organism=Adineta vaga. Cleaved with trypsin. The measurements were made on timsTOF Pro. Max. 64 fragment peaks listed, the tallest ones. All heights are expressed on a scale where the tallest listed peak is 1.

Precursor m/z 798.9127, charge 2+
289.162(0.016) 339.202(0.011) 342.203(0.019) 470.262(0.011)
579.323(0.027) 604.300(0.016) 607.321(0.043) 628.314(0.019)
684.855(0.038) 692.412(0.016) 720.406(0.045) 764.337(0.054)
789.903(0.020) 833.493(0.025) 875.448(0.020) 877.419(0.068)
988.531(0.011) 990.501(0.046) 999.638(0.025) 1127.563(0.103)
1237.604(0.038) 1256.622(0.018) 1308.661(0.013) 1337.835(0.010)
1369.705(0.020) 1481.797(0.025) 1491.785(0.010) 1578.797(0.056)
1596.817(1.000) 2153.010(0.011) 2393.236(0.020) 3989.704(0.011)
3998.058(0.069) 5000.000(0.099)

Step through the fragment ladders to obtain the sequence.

The neutral mass calculated from the precursor m/z 798.9127 and charge 2+ is 1595.811 Da.

Start at 19.018 (water plus a proton) and follow the y series from the C-terminus:
y2 289.162: +270.144 = tentatively N + R, order unknown
y? 604.300: +315.138 = tentatively E + W, order unknown
y? 764.337: +160.037 = C(+57.02)
y? 877.419: +113.082 = L/I
y? 990.501: +113.082 = L/I
y? 1127.563: +137.062 = H
y? 1481.797: +354.234 = residues left unassigned
MH+ minus the last y ion: 115.02 = D

Beginning at a proton (1.007), read the b ions from the N-terminus:
b? 342.203: +341.196 = residues left unassigned
b? 470.262: +128.059 = Q
b? 607.321: +137.059 = H
b? 720.406: +113.085 = L/I
b? 833.493: +113.087 = L/I
b? 1308.661: +475.168 = residues left unassigned
From the last b ion up to MH+ less water: 270.15 = tentatively N + R, order unknown

Given the precursor mass, the b ion at 342.203 and the y ion at 1481.797 break bonds that are 226.17 apart: a gap consistent with L/I + L/I

That gives D[gap 226.17]QHLLC[+57.0215][gap 315.138][gap 270.144]; these steps do not settle the rest. L = Leu or Ile.

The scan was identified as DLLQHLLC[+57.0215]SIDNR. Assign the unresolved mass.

226.17: LL, 226.168 by calculation
315.138: SID, 315.143 by calculation
270.144: NR, 270.144 by calculation
Whole peptide: calculated 1595.809 Da, measured 1595.811.

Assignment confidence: 99%
Fragment assignments: 289.16 -> y2+ | 342.20 -> b3+ | 470.26 -> b4+ | 579.32 -> a5+ | 604.30 -> y5+ | 607.32 -> b5+ | 628.31 -> y10++ | 684.86 -> y11++ | 692.41 -> a6+ | 720.41 -> b6+ | 764.34 -> y6+ | 789.90 -> prec-H2O++ | 833.49 -> b7+ | 877.42 -> y7+ | 990.50 -> y8+ | 1127.56 -> y9+ | 1237.60 -> y10-H2O+ | 1308.66 -> b11+ | 1481.80 -> y12+ | 1596.82 -> prec+